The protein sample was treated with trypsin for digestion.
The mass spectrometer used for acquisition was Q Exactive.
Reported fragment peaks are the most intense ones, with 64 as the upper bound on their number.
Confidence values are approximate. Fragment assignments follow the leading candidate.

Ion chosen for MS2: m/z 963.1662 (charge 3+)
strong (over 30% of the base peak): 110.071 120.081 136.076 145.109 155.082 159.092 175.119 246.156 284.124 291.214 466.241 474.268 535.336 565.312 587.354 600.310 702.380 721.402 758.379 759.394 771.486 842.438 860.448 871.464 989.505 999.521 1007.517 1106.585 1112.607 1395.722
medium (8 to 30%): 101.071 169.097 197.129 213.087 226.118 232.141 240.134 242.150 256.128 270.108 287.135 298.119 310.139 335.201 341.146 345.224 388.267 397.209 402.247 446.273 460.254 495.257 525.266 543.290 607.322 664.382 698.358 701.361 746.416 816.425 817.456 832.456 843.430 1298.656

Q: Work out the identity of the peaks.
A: 175.119 -> y1 +R, 246.156 -> y2 +A, 543.290 -> y5 +PAE, 600.310 -> y6 +G, 701.361 -> y7 +T, 758.379 -> y8 +G, 871.464 -> y9 +L, 999.521 -> y11 +GA, 1112.607 -> y12 +L, 1395.722 -> y15 +PGE, 698.358 -> y15^2, 232.141 -> b1 +(itraq4)-S, 345.224 -> b2 +I, 474.268 -> b3 +E, 587.354 -> b4 +L, 702.380 -> b5 +D, 759.394 -> b6 +G, 860.448 -> b7 +T, 1007.517 -> b8 +F, 1106.585 -> b9 +V, 842.438 -> b7-H2O, 989.505 -> b8-H2O, 446.273 -> a3, 832.456 -> a7, 155.082 -> int PG, 169.097 -> int PA, 197.129 -> int VP, 226.118 -> int GPA, 242.150 -> int LGA, 256.128 -> int TGP, 284.124 -> int PGE, 397.209 -> int PGEL, 525.266 -> int PGELGA, 120.081 -> imm(F), 145.109 -> cleaved tag

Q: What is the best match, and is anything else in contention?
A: (itraq4)-SIELDGTFVGTEVPGELGALGTGPAEAR, secure